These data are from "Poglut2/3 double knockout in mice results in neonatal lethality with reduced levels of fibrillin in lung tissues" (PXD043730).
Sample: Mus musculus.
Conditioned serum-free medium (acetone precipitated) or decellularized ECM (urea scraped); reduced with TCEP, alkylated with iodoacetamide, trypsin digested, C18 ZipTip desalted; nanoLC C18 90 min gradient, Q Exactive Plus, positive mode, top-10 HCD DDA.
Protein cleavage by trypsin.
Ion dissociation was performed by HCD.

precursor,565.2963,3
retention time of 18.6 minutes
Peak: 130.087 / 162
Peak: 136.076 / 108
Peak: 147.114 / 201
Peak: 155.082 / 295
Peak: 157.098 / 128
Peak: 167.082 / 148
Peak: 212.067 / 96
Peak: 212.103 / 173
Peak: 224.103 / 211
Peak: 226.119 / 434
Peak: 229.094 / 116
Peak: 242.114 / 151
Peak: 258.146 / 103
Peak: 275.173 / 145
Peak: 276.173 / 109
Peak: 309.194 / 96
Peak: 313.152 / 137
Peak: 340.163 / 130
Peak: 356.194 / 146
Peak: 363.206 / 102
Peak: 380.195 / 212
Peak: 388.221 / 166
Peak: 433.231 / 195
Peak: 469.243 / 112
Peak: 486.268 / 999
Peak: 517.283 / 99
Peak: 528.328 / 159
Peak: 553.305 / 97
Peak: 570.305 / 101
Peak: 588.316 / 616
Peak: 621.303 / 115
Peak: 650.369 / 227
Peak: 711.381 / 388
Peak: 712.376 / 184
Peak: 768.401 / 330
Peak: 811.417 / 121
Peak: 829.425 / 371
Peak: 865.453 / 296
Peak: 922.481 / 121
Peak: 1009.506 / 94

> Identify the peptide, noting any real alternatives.
KFSPGAPSGPGPQPNQK (99%)

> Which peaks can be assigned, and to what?
147.114 y1 +K | 275.173 y2 +Q | 486.268 y4 +PN | 711.381 y6 +PQ | 356.194 y6^2 | 768.401 y7 +G | 865.453 y8 +P | 433.231 y8^2 | 922.481 y9 +G | 1009.506 y10 +S | 276.173 b2 +KF | 363.206 b3 +S | 517.283 b5 +PG | 588.316 b6 +A | 829.425 b9 +PSG | 130.087 y1-NH3 | 258.146 y2-NH3 | 469.243 y4-NH3 | 570.305 b6-H2O | 811.417 b9-H2O | 155.082 PG internal | 212.103 PN internal | 224.103 SPG-H2O internal | 226.119 PQ internal | 242.114 SPG internal | 313.152 SPGA internal | 340.163 QPN internal | 380.195 PGPQ internal

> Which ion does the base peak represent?
The peak at m/z 486.268 is the ion y4, which here means the last 4 residues (PNQK), charge 1+.

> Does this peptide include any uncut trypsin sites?
Yes: after K1 (1 in all).

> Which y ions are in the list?
y1, y2, y4, y6, y7, y8, y9 and y10.